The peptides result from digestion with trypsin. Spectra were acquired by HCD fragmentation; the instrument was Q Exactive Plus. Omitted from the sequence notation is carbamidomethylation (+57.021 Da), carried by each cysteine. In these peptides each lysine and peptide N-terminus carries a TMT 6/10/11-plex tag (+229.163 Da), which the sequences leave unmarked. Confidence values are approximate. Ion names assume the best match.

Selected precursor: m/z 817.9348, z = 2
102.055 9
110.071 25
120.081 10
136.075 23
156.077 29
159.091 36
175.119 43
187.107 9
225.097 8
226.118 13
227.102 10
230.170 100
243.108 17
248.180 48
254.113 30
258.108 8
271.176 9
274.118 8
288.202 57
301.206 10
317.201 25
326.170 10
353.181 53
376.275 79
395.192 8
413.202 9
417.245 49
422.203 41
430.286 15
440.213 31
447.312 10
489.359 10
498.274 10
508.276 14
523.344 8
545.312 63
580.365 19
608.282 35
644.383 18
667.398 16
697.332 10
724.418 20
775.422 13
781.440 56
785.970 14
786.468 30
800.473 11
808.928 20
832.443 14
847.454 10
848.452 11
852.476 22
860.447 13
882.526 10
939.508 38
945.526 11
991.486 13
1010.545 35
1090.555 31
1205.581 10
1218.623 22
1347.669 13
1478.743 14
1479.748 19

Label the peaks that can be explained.
cleaved tag = 230.170, b3+ = 545.312, y2+ = 288.202, y3+ = 417.245, y1+ = 175.119, y10+ = 1090.555, b1+ = 317.201, b10+ = 1218.623, precursor-H2O++ = 808.928, b4+ = 644.383, b2+ = 430.286, b6+ = 832.443, b11+ = 1347.669, y8+ = 860.447, b5+ = 775.422, y9+ = 991.486, b7+ = 945.526, y11+ = 1205.581, y2-NH3+ = 271.176, immonium E = 102.055

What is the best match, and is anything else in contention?
SLDVMGLSADELR
ID confidence: 99%

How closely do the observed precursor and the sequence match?
Error +0.1 ppm vs. calculated m/z 817.9347.